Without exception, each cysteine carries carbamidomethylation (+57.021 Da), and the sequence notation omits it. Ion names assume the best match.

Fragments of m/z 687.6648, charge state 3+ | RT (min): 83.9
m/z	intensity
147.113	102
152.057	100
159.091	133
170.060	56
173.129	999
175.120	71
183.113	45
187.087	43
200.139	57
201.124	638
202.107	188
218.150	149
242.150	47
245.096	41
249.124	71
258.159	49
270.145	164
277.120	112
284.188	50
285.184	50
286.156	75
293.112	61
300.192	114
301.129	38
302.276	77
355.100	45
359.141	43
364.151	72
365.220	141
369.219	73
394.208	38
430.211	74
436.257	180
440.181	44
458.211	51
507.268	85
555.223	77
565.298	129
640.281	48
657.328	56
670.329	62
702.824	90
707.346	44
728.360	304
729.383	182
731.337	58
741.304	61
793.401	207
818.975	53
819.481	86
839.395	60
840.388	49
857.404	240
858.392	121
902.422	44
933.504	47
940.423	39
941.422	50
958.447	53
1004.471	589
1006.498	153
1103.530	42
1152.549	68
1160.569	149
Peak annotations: {"y1 +K": 147.113, "y2 +A": 218.150, "y3 +F": 365.220, "y3^2": 183.113, "y4 +A": 436.257, "y5 +E": 565.298, "y6 +Y": 728.360, "y7 +E": 857.404, "y8 +F": 1004.471, "y9 +V": 1103.530, "y10 +G": 1160.569, "y12^2 +PM(ox)": 702.824, "y13^2 +G": 731.337, "b2 +TV": 201.124, "b3 +V": 300.192, "b6 +WNG": 657.328, "b9 +PM(ox)G": 958.447, "y2-H2O": 200.139, "y7-H2O": 839.395, "y7-NH3": 840.388, "b9-H2O": 940.423, "b9-NH3": 941.422, "a2": 173.129, "internal PM(ox)": 245.096, "internal FE-CO": 249.124, "internal VW-CO": 258.159, "internal FE": 277.120, "internal VW": 286.156, "internal EY": 293.112, "internal WN": 301.129, "internal GPM(ox)G": 359.141, "internal YEA": 364.151, "internal FEY": 440.181, "imm. W": 159.091}
Putative IDs:
  TVVWNGPM(ox)GVFEYEAFAK (very strong, 99%)
Modifications: oxidation on M8
Formula: C97H137N21O27S
Calculated mass: 2059.9713 Da
Intensity explained: 67%
Bonds covered: 14 of 17
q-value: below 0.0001
Source protein: Phosphoglycerate kinase (Esi_0151_0005, D8LFP9)
Protein's organism: Ectocarpus siliculosus
Neutral mass: 2059.973 Da

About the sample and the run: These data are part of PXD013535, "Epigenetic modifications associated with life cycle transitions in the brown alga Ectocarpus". The sample derives from Ectocarpus siliculosus. Recorded for this sample: strain: Ec32; material: histones from isolated nuclei; extract: acid-extracted histones, SDS-PAGE gel band, protease digest. Digestion protease: trypsin. The fragmentation method was HCD, and the measurements were made on Q Exactive HF-X.